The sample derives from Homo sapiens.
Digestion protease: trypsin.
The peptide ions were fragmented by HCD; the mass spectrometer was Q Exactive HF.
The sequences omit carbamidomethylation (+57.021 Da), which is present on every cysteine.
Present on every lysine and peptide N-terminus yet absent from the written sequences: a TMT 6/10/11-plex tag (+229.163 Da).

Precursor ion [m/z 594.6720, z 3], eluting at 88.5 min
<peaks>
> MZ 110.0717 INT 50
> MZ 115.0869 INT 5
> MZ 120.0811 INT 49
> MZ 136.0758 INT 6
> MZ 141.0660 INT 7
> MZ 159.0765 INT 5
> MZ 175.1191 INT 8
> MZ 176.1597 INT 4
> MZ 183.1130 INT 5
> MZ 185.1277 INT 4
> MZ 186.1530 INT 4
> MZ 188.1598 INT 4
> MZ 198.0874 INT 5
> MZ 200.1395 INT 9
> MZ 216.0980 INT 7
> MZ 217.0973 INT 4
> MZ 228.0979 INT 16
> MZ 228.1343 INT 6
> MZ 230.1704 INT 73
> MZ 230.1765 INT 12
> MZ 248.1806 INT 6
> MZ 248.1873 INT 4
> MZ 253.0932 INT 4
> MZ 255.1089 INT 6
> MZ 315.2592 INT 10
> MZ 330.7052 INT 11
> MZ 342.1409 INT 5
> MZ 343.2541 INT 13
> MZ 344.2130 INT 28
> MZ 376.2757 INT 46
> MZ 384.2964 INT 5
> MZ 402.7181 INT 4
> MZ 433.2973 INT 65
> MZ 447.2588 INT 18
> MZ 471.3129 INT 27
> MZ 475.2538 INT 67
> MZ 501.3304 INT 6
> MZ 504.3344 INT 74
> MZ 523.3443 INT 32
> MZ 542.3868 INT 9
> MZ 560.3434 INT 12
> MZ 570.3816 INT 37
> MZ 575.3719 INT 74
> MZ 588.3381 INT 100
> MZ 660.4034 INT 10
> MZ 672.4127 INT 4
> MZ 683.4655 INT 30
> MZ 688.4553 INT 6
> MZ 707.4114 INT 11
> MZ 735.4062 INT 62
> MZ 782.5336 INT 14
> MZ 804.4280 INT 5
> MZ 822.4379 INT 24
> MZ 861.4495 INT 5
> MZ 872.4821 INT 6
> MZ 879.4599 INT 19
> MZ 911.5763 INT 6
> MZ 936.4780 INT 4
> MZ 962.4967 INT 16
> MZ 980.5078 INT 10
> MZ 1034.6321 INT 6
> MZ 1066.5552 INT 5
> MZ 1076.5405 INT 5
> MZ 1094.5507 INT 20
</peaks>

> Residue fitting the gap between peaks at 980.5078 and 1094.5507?
Spacing 114.0429 -> asparagine (N), residue mass 114.0429.

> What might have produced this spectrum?
NMLFSGTNIAAGK
Posterior probability: 0.99

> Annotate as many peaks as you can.
b_3 588.3381, y_4 575.3719, y_3 504.3344, intact tag 230.1704, b_2 475.2538, y_2 433.2973, b_4 735.4062, imm. F 120.0811, y_1 376.2757, b_1 344.2130, b_5 822.4379, b_8 1094.5507, b_6 879.4599, a_2 447.2588, b_7-18 962.4967, a_3 560.3434, a_4 707.4114, b_7 980.5078, internal NI-28 200.1395, internal TN 216.0980, internal GT-18 141.0660, y_5 688.4553, internal NI 228.1343, internal TN-18 198.0874, b_5-18 804.4280, b_6-18 861.4495, a_8 1066.5552, internal GT 159.0765, b_8-18 1076.5405, internal IA 185.1277
Likely also present: IQVLVEPDHFK (3+, m/z 595.02): b_2 471.3129, y_2 523.3443, b_3 570.3816, y_3 660.4034, b_4 683.4655, b_5 782.5336, y_5 872.4821, b_6 911.5763